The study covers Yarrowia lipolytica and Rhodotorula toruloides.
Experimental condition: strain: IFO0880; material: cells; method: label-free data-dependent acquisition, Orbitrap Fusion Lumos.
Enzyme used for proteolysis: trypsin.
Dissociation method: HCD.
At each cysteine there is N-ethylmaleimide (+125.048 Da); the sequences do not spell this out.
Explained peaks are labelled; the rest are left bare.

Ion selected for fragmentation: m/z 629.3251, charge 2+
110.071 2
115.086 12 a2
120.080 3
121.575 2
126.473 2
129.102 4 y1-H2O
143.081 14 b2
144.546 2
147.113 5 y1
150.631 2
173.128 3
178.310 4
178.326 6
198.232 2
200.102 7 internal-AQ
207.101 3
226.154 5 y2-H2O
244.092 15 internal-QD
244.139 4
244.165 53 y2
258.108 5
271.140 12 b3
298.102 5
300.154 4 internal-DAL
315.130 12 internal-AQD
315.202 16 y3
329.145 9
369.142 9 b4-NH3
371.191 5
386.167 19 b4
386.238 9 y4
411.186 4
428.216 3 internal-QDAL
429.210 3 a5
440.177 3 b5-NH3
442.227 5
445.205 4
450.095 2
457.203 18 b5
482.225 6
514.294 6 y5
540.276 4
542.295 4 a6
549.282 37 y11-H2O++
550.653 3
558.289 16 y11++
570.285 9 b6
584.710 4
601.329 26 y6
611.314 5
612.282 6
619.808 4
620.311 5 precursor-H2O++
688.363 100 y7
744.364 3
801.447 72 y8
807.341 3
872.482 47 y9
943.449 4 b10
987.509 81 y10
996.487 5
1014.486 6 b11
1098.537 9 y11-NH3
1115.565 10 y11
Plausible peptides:
- AAQDALSSQAAPK (confident)
Mods: none; Formula: C52H88N16O20; Calculated mass: 1256.6361 Da; Matched intensity: 85%; Measured neutral mass: 1256.636 Da; Residues the ladder does not order: none